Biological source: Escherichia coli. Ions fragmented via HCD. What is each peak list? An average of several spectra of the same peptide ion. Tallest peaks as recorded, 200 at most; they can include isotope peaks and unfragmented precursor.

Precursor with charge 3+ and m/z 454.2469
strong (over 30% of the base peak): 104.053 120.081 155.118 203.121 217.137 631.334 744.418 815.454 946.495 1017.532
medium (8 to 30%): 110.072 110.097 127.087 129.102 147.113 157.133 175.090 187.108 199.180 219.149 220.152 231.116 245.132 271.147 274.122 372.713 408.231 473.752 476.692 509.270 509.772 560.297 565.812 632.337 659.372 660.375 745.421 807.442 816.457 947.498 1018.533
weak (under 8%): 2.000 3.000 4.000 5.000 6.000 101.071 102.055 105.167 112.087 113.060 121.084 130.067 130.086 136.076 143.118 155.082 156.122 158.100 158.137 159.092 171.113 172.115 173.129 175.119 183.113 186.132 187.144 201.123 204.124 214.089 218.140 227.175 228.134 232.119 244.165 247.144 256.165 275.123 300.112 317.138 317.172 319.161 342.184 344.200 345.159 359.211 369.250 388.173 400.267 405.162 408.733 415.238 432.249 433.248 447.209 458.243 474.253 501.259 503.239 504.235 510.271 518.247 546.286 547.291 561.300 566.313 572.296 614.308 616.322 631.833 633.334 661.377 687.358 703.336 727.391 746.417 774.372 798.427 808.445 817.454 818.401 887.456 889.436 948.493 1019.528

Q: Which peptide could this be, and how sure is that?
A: VMIAMAIAC(cam)RPK
Conf.: 99%
Other contenders: none

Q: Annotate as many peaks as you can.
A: 104.053 -> imm(M), 112.087 -> imm(R-NH3), 129.102 -> y1-H2O, 130.086 -> y1-NH3, 147.113 -> y1, 203.121 -> a2, 204.124 -> a2 isotope, 217.137 -> MI-CO internal, 218.140 -> MI-CO internal isotope, 231.116 -> b2, 232.119 -> b2 isotope, 244.165 -> y2, 245.132 -> MI internal, 256.165 -> AIA internal, 274.122 -> AMA internal, 275.123 -> AMA internal isotope, 317.138 -> C(cam)R internal, 344.200 -> b3, 345.159 -> IAC(cam) internal, 372.713 -> y6 2+, 388.173 -> AC(cam)R internal, 400.267 -> y3, 408.231 -> y7 2+, 408.733 -> y7 2+ isotope, 415.238 -> b4, 447.209 -> MIAM internal, 473.752 -> y8 2+, 474.253 -> y8 2+ isotope, 501.259 -> IAC(cam)R internal, 509.270 -> y9 2+, 509.772 -> y9 2+ isotope, 510.271 -> y9 2+ 2nd isotope, 560.297 -> y4, 561.300 -> y4 isotope, 565.812 -> y10 2+, 566.313 -> y10 2+ isotope, 614.308 -> y5-NH3, 631.334 -> y5, 632.337 -> y5 isotope, 633.334 -> y5 2nd isotope, 727.391 -> y6-NH3, 744.418 -> y6, 745.421 -> y6 isotope, 746.417 -> y6 2nd isotope, 798.427 -> y7-NH3, 815.454 -> y7, 816.457 -> y7 isotope, 817.454 -> y7 2nd isotope, 946.495 -> y8, 947.498 -> y8 isotope, 948.493 -> y8 2nd isotope, 1017.532 -> y9, 1018.533 -> y9 isotope, 1019.528 -> y9 2nd isotope

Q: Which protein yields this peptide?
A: Dipeptide transport ATP-binding protein DppD (dppD, P0AAG0), residues 162 to 173.

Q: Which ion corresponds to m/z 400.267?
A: m/z 400.267 is assigned as y3, that is, the last 3 residues (RPK), charge 1+.

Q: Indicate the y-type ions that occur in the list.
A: y1, y2, y3, y4, y5, y6, y7, y8, y9 and y10.